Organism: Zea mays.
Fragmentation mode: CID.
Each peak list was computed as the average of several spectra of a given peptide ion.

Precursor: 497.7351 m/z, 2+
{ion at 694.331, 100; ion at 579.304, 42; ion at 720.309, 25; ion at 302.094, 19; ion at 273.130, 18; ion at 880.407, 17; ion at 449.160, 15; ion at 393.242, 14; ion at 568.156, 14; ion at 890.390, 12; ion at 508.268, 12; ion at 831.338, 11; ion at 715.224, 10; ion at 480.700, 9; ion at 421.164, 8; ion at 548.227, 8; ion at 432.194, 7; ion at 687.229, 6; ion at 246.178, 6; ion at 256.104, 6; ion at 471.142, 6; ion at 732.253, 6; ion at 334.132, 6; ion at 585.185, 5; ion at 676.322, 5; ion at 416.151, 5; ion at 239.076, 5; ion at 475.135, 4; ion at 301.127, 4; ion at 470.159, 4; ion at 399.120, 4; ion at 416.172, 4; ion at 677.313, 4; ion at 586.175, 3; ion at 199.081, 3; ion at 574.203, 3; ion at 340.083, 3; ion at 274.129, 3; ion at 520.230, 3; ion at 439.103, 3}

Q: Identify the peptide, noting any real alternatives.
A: {"NWDADFVK": "99%"}

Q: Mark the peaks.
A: y2+ 246.178; a2+ 273.130; a2+ M+1 274.129; b2+ 301.127; int. DAD 302.094; int. ADF 334.132; y3+ 393.242; b3-NH3+ 399.120; b3+ 416.151; y7-NH3++ 432.194; int. DADF 449.160; b4-NH3+ 470.159; y4+ 508.268; y5+ 579.304; b5-NH3+ 585.185; y6-H2O+ 676.322; y6+ 694.331; b6-NH3+ 732.253; y7+ 880.407

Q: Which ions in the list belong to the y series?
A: y2, y3, y4, y5, y6 and y7.